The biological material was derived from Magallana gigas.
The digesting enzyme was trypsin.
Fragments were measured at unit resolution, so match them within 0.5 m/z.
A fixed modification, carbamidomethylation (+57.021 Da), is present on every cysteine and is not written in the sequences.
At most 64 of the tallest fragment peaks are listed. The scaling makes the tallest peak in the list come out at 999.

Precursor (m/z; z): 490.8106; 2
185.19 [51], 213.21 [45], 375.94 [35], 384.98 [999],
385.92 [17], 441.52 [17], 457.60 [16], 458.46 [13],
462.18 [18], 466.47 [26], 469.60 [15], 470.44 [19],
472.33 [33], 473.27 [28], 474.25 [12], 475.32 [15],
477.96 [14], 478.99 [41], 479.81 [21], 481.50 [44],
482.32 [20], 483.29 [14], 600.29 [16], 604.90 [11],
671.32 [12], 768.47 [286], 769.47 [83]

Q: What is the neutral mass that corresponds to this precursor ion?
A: 979.607 Da, where the mass equals 2 times (m/z − 1.00728).

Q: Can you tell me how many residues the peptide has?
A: It has 9 residues.

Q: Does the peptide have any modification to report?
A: No, none.

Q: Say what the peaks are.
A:
185.19	a2
213.21	b2
375.94	y7-18^2
384.98	y7^2
472.33	y4
768.47	y7
769.47	y7 13C

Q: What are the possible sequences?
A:
1. VIPAKPVEK, 99%